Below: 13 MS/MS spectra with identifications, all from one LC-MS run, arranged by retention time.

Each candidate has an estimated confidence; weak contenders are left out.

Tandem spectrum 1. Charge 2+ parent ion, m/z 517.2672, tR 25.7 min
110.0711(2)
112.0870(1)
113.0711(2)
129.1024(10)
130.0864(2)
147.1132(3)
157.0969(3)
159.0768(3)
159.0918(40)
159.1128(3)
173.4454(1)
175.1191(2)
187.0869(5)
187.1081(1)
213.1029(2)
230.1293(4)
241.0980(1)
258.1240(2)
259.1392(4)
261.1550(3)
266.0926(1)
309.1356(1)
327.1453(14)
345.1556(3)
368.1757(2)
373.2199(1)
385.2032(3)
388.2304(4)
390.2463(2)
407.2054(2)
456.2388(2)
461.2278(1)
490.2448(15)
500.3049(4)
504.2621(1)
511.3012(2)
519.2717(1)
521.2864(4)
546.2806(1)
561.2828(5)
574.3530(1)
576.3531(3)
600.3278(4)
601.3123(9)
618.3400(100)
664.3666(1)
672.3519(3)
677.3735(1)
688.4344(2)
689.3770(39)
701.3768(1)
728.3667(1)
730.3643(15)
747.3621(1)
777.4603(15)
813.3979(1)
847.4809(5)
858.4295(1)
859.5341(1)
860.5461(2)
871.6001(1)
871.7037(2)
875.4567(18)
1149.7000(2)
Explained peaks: 112.0870 = imm(R-NH3), 129.1024 = y1-H2O, 130.0864 = y1-NH3, 147.1132 = y1, 159.0768 = b2, 159.0918 = imm(W), 230.1293 = int(WA-CO), 258.1240 = int(WA), 327.1453 = b3-H2O, 345.1556 = b3, 373.2199 = y3-NH3, 385.2032 = int(PMR), 390.2463 = y3, 456.2388 = int(APMR), 504.2621 = y4-NH3, 521.2864 = y4, 600.3278 = y5-H2O, 601.3123 = y5-NH3, 618.3400 = y5, 672.3519 = y6-NH3, 689.3770 = y6, 858.4295 = y7-NH3, 875.4567 = y7
Possible peptides:
* GTWAPMRSK, probability 0.99
Molecular formula: C45H72N14O12S
Monoisotopic mass: 1032.5175 Da
From protein: E3 SUMO-protein ligase PIAS1 (PIAS1, O75925)
Measured neutral mass: 1032.520 Da

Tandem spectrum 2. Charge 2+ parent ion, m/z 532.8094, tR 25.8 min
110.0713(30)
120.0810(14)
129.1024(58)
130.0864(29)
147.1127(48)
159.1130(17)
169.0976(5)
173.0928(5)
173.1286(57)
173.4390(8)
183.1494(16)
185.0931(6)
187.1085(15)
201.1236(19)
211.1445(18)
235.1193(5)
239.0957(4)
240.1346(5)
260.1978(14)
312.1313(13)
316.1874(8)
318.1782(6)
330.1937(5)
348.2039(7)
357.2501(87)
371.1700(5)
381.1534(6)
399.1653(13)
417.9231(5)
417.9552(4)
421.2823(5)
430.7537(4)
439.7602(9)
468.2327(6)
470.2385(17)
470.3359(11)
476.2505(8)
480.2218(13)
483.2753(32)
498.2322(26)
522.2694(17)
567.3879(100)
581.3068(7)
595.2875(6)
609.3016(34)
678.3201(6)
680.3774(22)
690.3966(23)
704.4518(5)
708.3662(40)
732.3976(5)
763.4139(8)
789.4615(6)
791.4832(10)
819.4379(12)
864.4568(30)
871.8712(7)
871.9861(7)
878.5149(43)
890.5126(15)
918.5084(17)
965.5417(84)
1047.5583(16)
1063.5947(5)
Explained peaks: 110.0713 = imm(H), 129.1024 = y1-H2O, 130.0864 = y1-NH3, 147.1127 = y1, 159.1130 = a2, 169.0976 = b2-H2O, 183.1494 = int(PL-CO), 187.1085 = b2, 211.1445 = int(PL), 235.1193 = int(HP), 260.1978 = y2, 312.1313 = int(SSH), 348.2039 = int(HPL), 357.2501 = y3, 399.1653 = int(SSSH), 421.2823 = int(PLPL), 430.7537 = y8-H2O(2+), 439.7602 = y8(2+), 470.2385 = a5, 470.3359 = y4, 480.2218 = b5-H2O, 483.2753 = y9(2+), 498.2322 = b5, 567.3879 = y5, 595.2875 = b6, 680.3774 = a7, 704.4518 = y6, 708.3662 = b7, 791.4832 = y7, 878.5149 = y8, 890.5126 = a9, 918.5084 = b9, 965.5417 = y9
Possible peptides:
* VSSSHPLPLK, probability 0.99
Molecular formula: C48H81N13O14
Monoisotopic mass: 1063.6026 Da
From protein: Ubiquitin carboxyl-terminal hydrolase 38 (USP38, Q8NB14)
Measured neutral mass: 1063.604 Da

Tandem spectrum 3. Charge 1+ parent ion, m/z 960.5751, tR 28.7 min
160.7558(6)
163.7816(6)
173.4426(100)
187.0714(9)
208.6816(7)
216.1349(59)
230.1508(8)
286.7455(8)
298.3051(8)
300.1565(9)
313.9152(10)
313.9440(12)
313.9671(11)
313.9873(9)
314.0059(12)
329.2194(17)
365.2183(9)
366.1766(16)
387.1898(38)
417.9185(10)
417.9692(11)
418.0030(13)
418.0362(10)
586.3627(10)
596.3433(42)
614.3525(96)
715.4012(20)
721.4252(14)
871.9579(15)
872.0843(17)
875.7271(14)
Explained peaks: 187.0714 = b2, 300.1565 = b3, 329.2194 = y3-H2O, 387.1898 = b4, 596.3433 = b6-H2O, 614.3525 = b6, 715.4012 = b7
Possible peptides:
* GELSKVTKV, probability 0.95
Molecular formula: C42H77N11O14
Monoisotopic mass: 959.5651 Da
From protein: NADH dehydrogenase [ubiquinone] 1 alpha subcomplex subunit 8 (NDUFA8, P51970)
Measured neutral mass: 959.568 Da

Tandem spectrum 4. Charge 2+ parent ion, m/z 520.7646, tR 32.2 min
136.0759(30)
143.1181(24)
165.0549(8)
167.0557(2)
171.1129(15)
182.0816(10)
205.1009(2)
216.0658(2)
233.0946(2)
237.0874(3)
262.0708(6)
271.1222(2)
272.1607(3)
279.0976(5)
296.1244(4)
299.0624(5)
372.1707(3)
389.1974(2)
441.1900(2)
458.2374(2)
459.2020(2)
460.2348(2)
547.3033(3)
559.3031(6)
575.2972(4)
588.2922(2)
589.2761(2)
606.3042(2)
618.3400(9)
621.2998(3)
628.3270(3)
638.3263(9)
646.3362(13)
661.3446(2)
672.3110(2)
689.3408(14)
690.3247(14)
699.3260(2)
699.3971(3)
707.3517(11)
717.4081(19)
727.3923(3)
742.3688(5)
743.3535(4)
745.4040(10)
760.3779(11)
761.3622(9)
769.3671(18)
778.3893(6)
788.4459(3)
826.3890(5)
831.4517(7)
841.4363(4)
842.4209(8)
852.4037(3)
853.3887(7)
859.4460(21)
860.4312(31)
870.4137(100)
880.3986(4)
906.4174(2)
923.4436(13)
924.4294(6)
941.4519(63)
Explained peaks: 136.0759 = imm(Y), 143.1181 = a2, 171.1129 = b2, 182.0816 = y1, 205.1009 = int(TM-CO), 233.0946 = int(TM), 272.1607 = b3, 279.0976 = y2-NH3, 296.1244 = y2, 389.1974 = int(TMR), 460.2348 = int(ATMR), 559.3031 = b5, 618.3400 = a6, 621.2998 = y5-NH3, 628.3270 = b6-H2O, 638.3263 = y5, 646.3362 = b6, 717.4081 = a7, 727.3923 = b7-H2O, 745.4040 = b7, 769.3671 = y6, 831.4517 = a8, 841.4363 = b8-H2O, 842.4209 = b8-NH3, 852.4037 = y7-H2O, 853.3887 = y7-NH3, 859.4460 = b8, 870.4137 = y7, 923.4436 = y8-H2O, 924.4294 = y8-NH3, 941.4519 = y8
Possible peptides:
* VATMRSVNY, probability 0.99
Molecular formula: C44H73N13O14S
Monoisotopic mass: 1039.5121 Da
From protein: Conserved oligomeric Golgi complex subunit 7 (COG7, P83436)
Measured neutral mass: 1039.515 Da

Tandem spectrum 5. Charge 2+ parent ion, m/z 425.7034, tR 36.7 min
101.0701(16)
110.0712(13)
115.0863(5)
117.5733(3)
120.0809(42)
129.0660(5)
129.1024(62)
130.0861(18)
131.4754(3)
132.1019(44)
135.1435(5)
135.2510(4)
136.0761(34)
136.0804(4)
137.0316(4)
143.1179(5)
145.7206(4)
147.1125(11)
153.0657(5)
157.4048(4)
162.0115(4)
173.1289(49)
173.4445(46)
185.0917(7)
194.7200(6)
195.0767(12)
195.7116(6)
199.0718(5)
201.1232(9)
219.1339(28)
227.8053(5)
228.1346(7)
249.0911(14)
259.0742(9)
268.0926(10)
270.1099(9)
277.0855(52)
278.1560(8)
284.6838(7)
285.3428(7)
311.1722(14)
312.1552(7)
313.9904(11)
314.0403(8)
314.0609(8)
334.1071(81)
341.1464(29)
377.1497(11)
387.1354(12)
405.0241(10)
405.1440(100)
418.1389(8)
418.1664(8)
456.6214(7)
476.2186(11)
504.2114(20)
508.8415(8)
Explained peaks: 101.0701 = imm(Q), 132.1019 = y1, 201.1232 = y2-H2O, 219.1339 = y2, 228.1346 = int(GAV), 249.0911 = a2, 259.0742 = b2-H2O, 270.1099 = b3-CH4SO, 277.0855 = b2, 334.1071 = b3, 341.1464 = b4-CH4SO, 377.1497 = a4, 387.1354 = b4-H2O, 405.1440 = b4, 476.2186 = a5, 504.2114 = b5
Possible peptides:
* M(+15.99)EGAVQSI, probability 0.99
Molecular formula: C34H59N9O14S
Monoisotopic mass: 849.3902 Da
From protein: Caveolae-associated protein 1 (CAVIN1, Q6NZI2)
Measured neutral mass: 849.392 Da

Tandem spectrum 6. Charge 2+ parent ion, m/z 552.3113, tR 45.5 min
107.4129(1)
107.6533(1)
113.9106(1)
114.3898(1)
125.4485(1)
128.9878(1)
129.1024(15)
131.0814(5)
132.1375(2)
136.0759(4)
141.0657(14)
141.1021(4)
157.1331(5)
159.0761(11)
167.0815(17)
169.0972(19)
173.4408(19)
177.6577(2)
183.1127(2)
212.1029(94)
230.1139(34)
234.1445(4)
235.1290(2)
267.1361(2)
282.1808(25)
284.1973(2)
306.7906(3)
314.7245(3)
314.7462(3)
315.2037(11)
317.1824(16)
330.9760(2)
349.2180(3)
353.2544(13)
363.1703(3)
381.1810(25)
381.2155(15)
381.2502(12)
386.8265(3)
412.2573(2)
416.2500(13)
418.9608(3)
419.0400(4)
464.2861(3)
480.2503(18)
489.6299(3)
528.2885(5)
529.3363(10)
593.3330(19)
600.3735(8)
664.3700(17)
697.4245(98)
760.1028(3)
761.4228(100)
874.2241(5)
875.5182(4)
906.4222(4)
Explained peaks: 129.1024 = y1-H2O, 131.0814 = a2, 141.0657 = b2-H2O, 141.1021 = int(PA-CO), 159.0761 = b2, 169.0972 = int(PA), 212.1029 = b3-H2O, 230.1139 = b3, 234.1445 = y2, 282.1808 = int(ALP), 284.1973 = int(ALV), 317.1824 = y3-CH4SO, 349.2180 = y7-CH4SO(2+), 363.1703 = y3-H2O, 381.1810 = y3, 381.2155 = y7(2+), 381.2502 = int(PALV), 416.2500 = y4-CH4SO, 480.2503 = y4, 528.2885 = int(PALVM(+15.99)), 529.3363 = y5-CH4SO, 593.3330 = y5, 600.3735 = y6-CH4SO, 664.3700 = y6, 697.4245 = y7-CH4SO, 761.4228 = y7
Possible peptides:
* ASALPALVM(+15.99)SK, probability 0.99
Molecular formula: C48H86N12O15S
Monoisotopic mass: 1102.6056 Da
From protein: Large ribosomal subunit protein uL4 (RPL4, P36578)
Measured neutral mass: 1102.608 Da

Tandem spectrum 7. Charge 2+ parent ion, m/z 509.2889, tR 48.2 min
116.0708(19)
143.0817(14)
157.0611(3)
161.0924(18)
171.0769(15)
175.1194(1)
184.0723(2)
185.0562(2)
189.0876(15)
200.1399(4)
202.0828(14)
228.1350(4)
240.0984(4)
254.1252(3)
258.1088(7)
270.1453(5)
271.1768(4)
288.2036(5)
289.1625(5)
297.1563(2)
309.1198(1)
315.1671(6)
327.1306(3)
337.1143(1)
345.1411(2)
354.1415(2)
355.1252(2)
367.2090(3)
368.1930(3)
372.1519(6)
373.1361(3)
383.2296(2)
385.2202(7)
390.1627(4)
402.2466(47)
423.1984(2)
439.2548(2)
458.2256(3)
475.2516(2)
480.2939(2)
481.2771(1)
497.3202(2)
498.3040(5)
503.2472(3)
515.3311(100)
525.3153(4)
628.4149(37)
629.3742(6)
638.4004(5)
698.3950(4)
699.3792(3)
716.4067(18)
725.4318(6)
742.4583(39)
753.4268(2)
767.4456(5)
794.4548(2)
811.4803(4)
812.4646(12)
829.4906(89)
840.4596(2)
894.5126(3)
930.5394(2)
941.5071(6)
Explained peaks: 161.0924 = a2, 171.0769 = b2-H2O, 184.0723 = int(SN-H2O), 189.0876 = b2, 200.1399 = int(NI-CO), 202.0828 = int(SN), 228.1350 = int(NI), 258.1088 = b3-H2O, 271.1768 = y2-NH3, 288.2036 = y2, 297.1563 = int(SNI-H2O), 315.1671 = int(SNI), 372.1519 = b4-H2O, 373.1361 = b4-NH3, 385.2202 = y3-NH3, 390.1627 = b4, 402.2466 = y3, 475.2516 = a5, 497.3202 = y4-H2O, 498.3040 = y4-NH3, 503.2472 = b5, 515.3311 = y4, 628.4149 = y5, 725.4318 = y6-NH3, 742.4583 = y6, 811.4803 = y7-H2O, 812.4646 = y7-NH3, 829.4906 = y7, 930.5394 = y8
Possible peptides:
* STSNILNRL, probability 0.99
Molecular formula: C42H76N14O15
Monoisotopic mass: 1016.5615 Da
From protein: Glycine receptor subunit beta (GLRB, P48167)
Measured neutral mass: 1016.563 Da

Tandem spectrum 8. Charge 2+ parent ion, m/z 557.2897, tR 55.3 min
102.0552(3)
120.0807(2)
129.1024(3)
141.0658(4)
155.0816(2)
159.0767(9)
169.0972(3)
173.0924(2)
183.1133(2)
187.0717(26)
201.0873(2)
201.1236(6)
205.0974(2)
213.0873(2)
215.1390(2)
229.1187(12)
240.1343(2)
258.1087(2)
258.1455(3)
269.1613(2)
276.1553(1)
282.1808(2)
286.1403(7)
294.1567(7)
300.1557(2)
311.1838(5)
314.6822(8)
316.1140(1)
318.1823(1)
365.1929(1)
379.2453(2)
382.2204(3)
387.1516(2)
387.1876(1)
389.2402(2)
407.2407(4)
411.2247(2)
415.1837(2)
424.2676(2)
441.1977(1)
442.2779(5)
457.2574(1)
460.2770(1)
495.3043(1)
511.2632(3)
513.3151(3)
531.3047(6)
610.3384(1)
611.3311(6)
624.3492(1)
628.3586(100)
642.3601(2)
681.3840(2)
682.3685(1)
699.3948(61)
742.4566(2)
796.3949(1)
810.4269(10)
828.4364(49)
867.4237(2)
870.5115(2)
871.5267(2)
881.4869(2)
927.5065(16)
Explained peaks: 102.0552 = imm(E), 155.0816 = int(PG), 159.0767 = a2, 169.0972 = int(AP), 173.0924 = int(EA-CO), 187.0717 = b2, 201.0873 = int(EA), 201.1236 = int(EV-CO), 205.0974 = y1, 229.1187 = int(EV), 258.1455 = a3, 286.1403 = b3, 300.1557 = int(VEA), 311.1838 = int(PGR), 314.6822 = y5(2+), 318.1823 = y2, 382.2204 = int(APGR), 387.1876 = a4, 415.1837 = b4, 424.2676 = int(PGRL), 457.2574 = y3-NH3, 531.3047 = y4, 611.3311 = y5-NH3, 628.3586 = y5, 682.3685 = y6-NH3, 699.3948 = y6, 796.3949 = b8, 810.4269 = y7-H2O, 828.4364 = y7, 927.5065 = y8
Possible peptides:
* GEVEAPGRLW, probability 0.99
Molecular formula: C50H76N14O15
Monoisotopic mass: 1112.5615 Da
From protein: Bifunctional polynucleotide phosphatase/kinase (PNKP, Q96T60)
Measured neutral mass: 1112.565 Da

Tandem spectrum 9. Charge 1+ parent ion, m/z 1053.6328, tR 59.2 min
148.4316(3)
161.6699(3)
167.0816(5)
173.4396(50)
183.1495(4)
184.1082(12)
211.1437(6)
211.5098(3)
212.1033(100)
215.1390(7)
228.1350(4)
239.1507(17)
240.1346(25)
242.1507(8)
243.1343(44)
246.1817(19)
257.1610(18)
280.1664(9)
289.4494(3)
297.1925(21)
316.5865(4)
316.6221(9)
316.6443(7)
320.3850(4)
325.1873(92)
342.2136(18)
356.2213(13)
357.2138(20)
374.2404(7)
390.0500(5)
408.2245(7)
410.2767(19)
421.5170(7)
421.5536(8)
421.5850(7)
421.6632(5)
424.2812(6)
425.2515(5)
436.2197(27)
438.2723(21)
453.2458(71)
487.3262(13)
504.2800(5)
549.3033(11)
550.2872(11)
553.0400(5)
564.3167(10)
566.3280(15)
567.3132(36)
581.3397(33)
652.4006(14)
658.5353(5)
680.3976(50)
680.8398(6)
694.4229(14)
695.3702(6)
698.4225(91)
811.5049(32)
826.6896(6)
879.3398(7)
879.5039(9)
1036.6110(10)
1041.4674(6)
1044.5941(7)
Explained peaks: 215.1390 = a2, 243.1343 = b2, 246.1817 = y2, 325.1873 = int(LPN), 356.2213 = b3, 374.2404 = y3, 438.2723 = int(LPNI), 453.2458 = int(PNIQ), 487.3262 = y4, 549.3033 = b5-H2O, 550.2872 = b5-NH3, 567.3132 = b5, 581.3397 = int(PNIQK), 652.4006 = a6, 680.3976 = b6, 698.4225 = y6, 811.5049 = y7, 1036.6110 = precursor-NH3
Possible peptides:
* IELPNIQKV, probability 0.99
Molecular formula: C48H84N12O14
Monoisotopic mass: 1052.6230 Da
From protein: Ubiquitin carboxyl-terminal hydrolase 11 (USP11, P51784)
Measured neutral mass: 1052.626 Da

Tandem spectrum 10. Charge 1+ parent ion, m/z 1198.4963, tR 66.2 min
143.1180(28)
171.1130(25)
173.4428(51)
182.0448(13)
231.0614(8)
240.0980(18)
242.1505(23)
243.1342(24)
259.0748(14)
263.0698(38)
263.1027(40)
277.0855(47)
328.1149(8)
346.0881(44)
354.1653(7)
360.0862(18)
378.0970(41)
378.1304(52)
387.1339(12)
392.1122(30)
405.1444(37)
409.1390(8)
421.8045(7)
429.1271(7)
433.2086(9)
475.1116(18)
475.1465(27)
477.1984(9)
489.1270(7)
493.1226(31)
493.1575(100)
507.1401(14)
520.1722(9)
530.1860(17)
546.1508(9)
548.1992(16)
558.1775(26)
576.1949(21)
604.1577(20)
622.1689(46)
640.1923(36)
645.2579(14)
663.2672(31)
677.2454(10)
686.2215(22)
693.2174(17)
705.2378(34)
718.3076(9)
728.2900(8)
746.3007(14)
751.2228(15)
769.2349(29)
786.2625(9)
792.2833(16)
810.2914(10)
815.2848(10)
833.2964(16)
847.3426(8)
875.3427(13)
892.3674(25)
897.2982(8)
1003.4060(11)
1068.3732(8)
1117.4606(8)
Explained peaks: 143.1180 = a2, 171.1130 = b2, 242.1505 = y2-H2O, 433.2086 = b4, 645.2579 = b6-H2O, 663.2672 = b6, 746.3007 = b7-CH4SO, 792.2833 = b7-H2O, 810.2914 = b7, 875.3427 = b8-CH4SO, 1003.4060 = b9-CH4SO
Possible peptides:
* AVFDDDM(+15.99)EQL, probability 0.90
Molecular formula: C50H75N11O21S
Monoisotopic mass: 1197.4860 Da
From protein: CLIP-associating protein 1 (CLASP1, Q7Z460)
Measured neutral mass: 1197.489 Da

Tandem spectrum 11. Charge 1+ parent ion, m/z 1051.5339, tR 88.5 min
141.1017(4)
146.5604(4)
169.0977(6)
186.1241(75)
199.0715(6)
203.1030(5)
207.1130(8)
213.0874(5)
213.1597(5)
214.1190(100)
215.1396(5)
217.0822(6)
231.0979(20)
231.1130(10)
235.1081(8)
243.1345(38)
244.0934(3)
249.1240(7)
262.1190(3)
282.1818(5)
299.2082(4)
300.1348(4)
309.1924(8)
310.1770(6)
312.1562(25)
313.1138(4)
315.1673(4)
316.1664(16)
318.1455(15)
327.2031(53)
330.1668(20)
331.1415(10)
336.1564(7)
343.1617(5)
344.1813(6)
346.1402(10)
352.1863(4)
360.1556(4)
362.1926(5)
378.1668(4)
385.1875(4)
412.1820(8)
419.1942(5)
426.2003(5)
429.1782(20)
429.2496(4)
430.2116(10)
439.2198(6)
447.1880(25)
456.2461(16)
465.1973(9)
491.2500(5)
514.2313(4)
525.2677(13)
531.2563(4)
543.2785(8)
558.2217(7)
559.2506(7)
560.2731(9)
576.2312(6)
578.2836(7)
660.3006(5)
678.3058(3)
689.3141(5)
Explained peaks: 186.1241 = a2, 214.1190 = b2, 243.1345 = y2-H2O, 299.2082 = a3, 312.1562 = int(IES-H2O), 318.1455 = int(SFT-H2O), 327.2031 = b3, 330.1668 = int(IES), 336.1564 = int(SFT), 344.1813 = y3-H2O, 360.1556 = int(FTE-H2O), 362.1926 = y3, 378.1668 = int(FTE), 439.2198 = b4-NH3, 456.2461 = b4, 465.1973 = int(ESFT), 491.2500 = y4-H2O, 525.2677 = b5-H2O, 543.2785 = b5, 578.2836 = y5-H2O
Possible peptides:
* NVIESFTEL, probability 0.99
Molecular formula: C47H74N10O17
Monoisotopic mass: 1050.5233 Da
From protein: Ras-related protein Rab-40C (RAB40C, Q96S21)
Measured neutral mass: 1050.527 Da

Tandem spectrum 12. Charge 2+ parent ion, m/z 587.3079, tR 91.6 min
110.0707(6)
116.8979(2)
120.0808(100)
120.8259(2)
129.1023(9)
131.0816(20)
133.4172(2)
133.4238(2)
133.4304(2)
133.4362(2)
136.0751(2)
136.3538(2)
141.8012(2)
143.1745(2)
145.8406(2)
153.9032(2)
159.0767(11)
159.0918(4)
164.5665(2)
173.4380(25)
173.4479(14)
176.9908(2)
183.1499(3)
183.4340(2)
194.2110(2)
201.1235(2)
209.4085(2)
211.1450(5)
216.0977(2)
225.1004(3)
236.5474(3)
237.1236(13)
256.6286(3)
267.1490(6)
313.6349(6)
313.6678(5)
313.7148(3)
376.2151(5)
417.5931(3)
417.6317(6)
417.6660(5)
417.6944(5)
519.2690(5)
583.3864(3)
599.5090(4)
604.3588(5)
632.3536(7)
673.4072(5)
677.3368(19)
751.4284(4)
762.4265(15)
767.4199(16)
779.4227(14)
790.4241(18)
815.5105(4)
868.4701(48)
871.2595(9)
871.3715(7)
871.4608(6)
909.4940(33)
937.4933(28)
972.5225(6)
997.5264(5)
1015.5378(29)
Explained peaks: 120.0808 = imm(F), 131.0816 = a2, 159.0767 = b2, 216.0977 = int(TN), 237.1236 = y2, 519.2690 = int(FTNR), 677.3368 = b6, 762.4265 = a7, 767.4199 = y6, 790.4241 = b7, 868.4701 = y7, 909.4940 = a8, 937.4933 = b8, 997.5264 = y8-H2O, 1015.5378 = y8
Possible peptides:
* SAFTNRIFFA, probability 0.99
Molecular formula: C56H80N14O14
Monoisotopic mass: 1172.5978 Da
From protein: Dolichyl-diphosphooligosaccharide--protein glycosyltransferase subunit MAGT1 (MAGT1, Q9H0U3)
Measured neutral mass: 1172.601 Da

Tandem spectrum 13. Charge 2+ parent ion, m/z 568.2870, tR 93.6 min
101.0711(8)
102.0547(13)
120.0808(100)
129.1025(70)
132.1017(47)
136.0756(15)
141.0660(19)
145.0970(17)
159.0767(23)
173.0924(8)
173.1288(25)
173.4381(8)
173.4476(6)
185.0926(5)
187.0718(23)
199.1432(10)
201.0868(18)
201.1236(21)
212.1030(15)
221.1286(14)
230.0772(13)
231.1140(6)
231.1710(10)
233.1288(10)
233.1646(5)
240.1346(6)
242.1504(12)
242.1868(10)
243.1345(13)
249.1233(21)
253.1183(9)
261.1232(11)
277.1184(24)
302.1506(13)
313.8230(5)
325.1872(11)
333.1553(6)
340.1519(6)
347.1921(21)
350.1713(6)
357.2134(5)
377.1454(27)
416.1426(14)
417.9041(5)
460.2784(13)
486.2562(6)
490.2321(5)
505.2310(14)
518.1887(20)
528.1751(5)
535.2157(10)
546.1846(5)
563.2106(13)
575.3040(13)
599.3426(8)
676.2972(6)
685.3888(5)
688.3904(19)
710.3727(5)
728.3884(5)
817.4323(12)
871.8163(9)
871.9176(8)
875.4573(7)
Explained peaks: 101.0711 = imm(Q), 102.0547 = imm(E), 120.0808 = imm(F), 132.1017 = y1, 159.0767 = a2, 187.0718 = b2, 231.1710 = y2, 377.1454 = int(NDF), 416.1426 = b4, 460.2784 = y4, 490.2321 = int(NDFL), 535.2157 = a5, 546.1846 = b5-NH3, 563.2106 = b5, 676.2972 = b6
Possible peptides:
* GENDFLQTVI, probability 0.99
Molecular formula: C50H78N12O18
Monoisotopic mass: 1134.5557 Da
From protein: Dedicator of cytokinesis protein 1 (DOCK1, Q14185)
Measured neutral mass: 1134.559 Da

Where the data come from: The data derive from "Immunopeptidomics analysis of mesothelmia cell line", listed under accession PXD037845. Derived from Homo sapiens. HLA class I immunopeptidome of a patient-derived epithelioid mesothelioma cell line, explored to find candidate tumor antigens (cancer testis antigens, endogenous retrovirus-derived and modified peptides) for vaccines. HLA-I peptides were immunoprecipitated from one cell line and fractionated into 10 pooled RP-HPLC fractions, each analysed by LC-MS/MS. No protease step here; the peptides were measured undigested. Tandem mass spectra were obtained on Orbitrap Fusion.